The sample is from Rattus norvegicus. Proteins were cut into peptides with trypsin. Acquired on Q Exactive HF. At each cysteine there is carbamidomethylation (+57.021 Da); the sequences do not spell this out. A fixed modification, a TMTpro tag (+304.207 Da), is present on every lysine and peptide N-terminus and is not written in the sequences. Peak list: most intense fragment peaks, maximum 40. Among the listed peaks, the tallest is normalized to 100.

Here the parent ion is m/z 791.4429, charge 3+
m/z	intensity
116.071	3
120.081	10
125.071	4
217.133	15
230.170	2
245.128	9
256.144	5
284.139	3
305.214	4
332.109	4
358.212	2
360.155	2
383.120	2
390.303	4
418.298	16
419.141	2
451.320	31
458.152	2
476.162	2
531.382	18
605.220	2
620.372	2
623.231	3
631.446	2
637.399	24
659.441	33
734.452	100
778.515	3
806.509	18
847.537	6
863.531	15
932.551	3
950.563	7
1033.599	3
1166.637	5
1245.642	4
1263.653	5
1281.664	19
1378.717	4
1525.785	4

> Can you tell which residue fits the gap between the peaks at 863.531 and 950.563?
The gap comes to 87.032. The residue that fits is serine (S), residue mass 87.032.

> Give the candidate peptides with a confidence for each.
IIQFGSTDDPFLPWK
Certainty: 99%

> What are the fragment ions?
120.081 immonium F | 217.133 internal PF-CO | 245.128 internal PF | 256.144 internal PW-CO | 284.139 internal PW | 305.214 whole tag | 332.109 internal TDD | 358.212 internal PFL | 360.155 internal DPF | 390.303 a1+ | 418.298 b1+ | 419.141 internal STDD | 451.320 y1+ | 531.382 b2+ | 620.372 y2-NH3+ | 631.446 a3+ | 637.399 y2+ | 659.441 b3+ | 734.452 y3+ | 778.515 a4+ | 806.509 b4+ | 847.537 y4+ | 863.531 b5+ | 932.551 b6-H2O+ | 950.563 b6+ | 1033.599 b7-H2O+ | 1166.637 b8+ | 1263.653 b9-H2O+ | 1281.664 b9+ | 1378.717 b10+ | 1525.785 b11+

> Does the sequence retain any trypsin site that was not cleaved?
Missed sites: 0.